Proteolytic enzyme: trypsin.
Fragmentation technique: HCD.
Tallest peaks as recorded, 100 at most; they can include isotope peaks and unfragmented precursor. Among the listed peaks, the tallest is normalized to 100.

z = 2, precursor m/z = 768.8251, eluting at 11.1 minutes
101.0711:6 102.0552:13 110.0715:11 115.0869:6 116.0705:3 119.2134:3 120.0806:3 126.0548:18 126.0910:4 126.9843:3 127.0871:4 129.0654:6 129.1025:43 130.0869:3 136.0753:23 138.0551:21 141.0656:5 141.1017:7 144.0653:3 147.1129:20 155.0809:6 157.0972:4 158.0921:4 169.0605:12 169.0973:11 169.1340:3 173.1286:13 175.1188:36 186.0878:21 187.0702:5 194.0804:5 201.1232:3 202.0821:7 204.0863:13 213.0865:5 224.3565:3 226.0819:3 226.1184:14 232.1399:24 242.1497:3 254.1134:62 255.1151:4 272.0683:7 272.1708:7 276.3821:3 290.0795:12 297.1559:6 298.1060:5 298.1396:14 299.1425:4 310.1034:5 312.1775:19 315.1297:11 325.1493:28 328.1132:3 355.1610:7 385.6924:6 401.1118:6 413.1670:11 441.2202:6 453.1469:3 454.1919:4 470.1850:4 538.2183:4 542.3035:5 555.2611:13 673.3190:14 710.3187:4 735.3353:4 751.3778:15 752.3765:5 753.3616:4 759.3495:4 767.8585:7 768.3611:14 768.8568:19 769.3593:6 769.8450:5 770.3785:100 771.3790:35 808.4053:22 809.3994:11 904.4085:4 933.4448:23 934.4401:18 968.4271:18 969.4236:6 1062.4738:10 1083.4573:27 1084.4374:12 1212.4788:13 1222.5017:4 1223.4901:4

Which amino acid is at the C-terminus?
Arginine (R)

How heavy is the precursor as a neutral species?
From (m/z − 1.00728) × 2 we get 1535.636 Da.

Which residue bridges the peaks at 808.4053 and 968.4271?
The peaks are 160.0218 apart, matching cysteine (C) with carbamidomethylation with residue mass 160.0306.

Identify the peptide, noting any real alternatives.
[Acetyl]-GGPAEDC[Carbamidomethyl]GPVNEHR (0.98)

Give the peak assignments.
b3 = 254.1134, y1 = 175.1188, b4 = 325.1493, y9 = 1083.4573, y7 = 808.4053, y2 = 312.1775, y8 = 968.4271, y6 = 751.3778, int(PAE) = 298.1396, a3 = 226.1184, immonium E = 102.0552, y4 = 555.2611, int(PAED) = 413.1670, immonium H = 110.0715, int(GPAE) = 355.1610, a4 = 297.1559, y8 isotope = 969.4236, y3 = 441.2202, a2 = 129.0654, y6 isotope = 752.3765, b5 = 454.1919, y1-NH3 = 158.0921, int(PAE) isotope = 299.1425, b3 isotope = 255.1151

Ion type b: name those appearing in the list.
b3, b4 and b5.

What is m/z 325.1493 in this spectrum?
At m/z 325.1493: b4, corresponding to the first 4 residues (GGPA), charge 1+.

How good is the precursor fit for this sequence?
With a calculated m/z of 768.8284, the error comes to -4.3 ppm.